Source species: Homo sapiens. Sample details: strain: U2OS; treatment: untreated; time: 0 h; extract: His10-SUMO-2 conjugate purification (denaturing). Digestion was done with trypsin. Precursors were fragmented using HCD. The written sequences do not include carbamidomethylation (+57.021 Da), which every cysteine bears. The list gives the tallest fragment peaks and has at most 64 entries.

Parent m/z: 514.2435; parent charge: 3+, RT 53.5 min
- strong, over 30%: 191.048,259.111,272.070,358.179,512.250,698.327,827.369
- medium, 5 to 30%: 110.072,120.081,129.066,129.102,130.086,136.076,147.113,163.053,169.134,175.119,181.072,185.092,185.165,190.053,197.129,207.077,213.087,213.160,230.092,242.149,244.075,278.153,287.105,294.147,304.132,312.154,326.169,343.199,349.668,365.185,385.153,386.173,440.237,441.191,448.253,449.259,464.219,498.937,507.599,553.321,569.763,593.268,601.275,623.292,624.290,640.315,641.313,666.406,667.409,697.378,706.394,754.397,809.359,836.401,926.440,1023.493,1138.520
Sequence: [Carbamyl]-M[Oxidation]IVDPVEPHGEMK
Confidence: very high, 99%
Alternative assignments: none in contention
Modifications: carbamylation on the N-terminus and oxidation on M1; Elemental formula: C65H105N17O22S2; Error: +1.6 ppm; Share of listed intensity explained: 54%; Backbone bonds with an ion: 11 of 12; Protein: Transcription intermediary factor 1-beta (TRIM28, Q13263); Protein positions: 378-390; Observed mass: 1539.709 Da; Stretches of unproven order: G10-E11
Fragment assignments:
mz,ion
512.250,y9++
191.048,b1
698.327,y6
827.369,y7
569.763,y10++
197.129,int(PV)
129.102,y1-H2O
147.113,y1
169.134,int(PV-CO)
312.154,int(VDP)
185.165,int(IV-CO)
1023.493,y9
304.132,b2
326.169,int(PVE)
926.440,y8
185.092,int(DP-CO)
110.072,Imm-H
809.359,y7-H2O
464.219,y4
278.153,y2
130.086,y1-NH3
213.087,int(DP)
601.275,y5
163.053,a1
1138.520,y10
213.160,int(IV)
349.668,y6++